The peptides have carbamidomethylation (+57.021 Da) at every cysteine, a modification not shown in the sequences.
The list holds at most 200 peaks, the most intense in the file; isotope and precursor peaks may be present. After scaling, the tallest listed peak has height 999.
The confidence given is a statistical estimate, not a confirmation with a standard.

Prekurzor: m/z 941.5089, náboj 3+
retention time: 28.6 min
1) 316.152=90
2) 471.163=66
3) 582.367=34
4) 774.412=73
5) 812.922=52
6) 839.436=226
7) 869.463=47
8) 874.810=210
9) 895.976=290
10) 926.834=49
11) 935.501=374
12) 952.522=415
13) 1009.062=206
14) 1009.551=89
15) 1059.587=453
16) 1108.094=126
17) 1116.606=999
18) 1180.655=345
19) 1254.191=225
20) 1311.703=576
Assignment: TVDFKNTLLIMTSNVGSSVIEKGGRR (prob. 0.90)
Mods: none | Molecular formula: C121H208N36O39S | Calculated monoisotopic mass: 2821.5120 Da | Bonds covered: 8 of 25 | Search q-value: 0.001 | Precursor neutral mass: 2821.505 Da | Order not shown by the fragments: T1-V2, I10-R26
Peak identities: 1116.606 = y21++, 1311.703 = y24++, 1059.587 = y20++, 952.522 = y18++, 935.501 = precursor-H2O+++, 1180.655 = y22++, 895.976 = y17++, 1254.191 = y23++, 874.810 = y24+++, 1009.062 = y19++, 1108.094 = y21-NH3++, 316.152 = b3

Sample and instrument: Sample organism: Arabidopsis thaliana. Sample details: material: rosette leaf, StrepTactin affinity eluate. The protease used was trypsin. Mass spectrometer used: Q Exactive.